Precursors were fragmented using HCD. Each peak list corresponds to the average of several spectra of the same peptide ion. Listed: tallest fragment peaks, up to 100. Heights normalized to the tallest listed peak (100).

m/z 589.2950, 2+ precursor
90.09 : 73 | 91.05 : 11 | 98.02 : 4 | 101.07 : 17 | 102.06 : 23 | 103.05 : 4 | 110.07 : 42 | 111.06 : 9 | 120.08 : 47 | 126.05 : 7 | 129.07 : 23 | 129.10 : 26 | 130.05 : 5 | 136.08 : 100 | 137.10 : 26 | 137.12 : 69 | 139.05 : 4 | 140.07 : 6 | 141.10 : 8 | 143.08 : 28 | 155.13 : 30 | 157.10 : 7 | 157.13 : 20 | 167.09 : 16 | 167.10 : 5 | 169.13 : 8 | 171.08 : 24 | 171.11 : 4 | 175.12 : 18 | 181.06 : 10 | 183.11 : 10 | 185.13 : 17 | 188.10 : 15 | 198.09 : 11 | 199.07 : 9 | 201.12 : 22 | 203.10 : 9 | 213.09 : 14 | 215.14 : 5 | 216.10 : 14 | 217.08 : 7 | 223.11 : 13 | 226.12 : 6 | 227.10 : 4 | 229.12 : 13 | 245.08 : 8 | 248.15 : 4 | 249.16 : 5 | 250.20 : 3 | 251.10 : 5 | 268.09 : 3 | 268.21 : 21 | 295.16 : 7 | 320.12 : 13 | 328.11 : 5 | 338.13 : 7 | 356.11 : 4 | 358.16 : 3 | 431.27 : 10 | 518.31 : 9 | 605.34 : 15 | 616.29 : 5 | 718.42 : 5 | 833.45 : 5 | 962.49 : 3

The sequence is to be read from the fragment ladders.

Since the precursor at m/z 589.2950 has charge 2+, its neutral mass is 1176.575 Da.

y-ion ladder, read starting at the C-terminus, from H2O plus a proton (19.018):
y1 155.13: +136.11 = K(+8.01)
y2 268.21: +113.08 = L/I
y3 431.27: +163.06 = Y
y4 518.31: +87.04 = S
y5 605.34: +87.03 = S
y6 718.42: +113.08 = L/I
y7 833.45: +115.03 = D
y8 962.49: +129.04 = E
MH+ - last y ion: 215.09 = a gap that may be N + T, or Q + S (this step gives no order)

Together the steps give [215.09]EDLSSYLK[Label:13C(6)15N(2)], with each open stretch written as its mass. Leu and Ile weigh the same, so both are written L.

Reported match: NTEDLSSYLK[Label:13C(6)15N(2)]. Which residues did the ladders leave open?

215.09 Da is NT, whose residues add up to 215.091.
Total: 1176.575 Da calculated, 1176.575 Da from the precursor.

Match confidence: 99%
Peak assignments:
155.13  y1
268.21  y2
431.27  y3
518.31  y4
605.34  y5
718.42  y6
833.45  y7
962.49  y8
216.10  b2
137.12  y1-H2O
250.20  y2-H2O
198.09  b2-H2O
199.07  b2-NH3
328.11  b3-NH3
188.10  a2
320.12  internal SSY-H2O
338.13  internal SSY
358.16  internal EDL
102.06  imm(E)
136.08  imm(Y)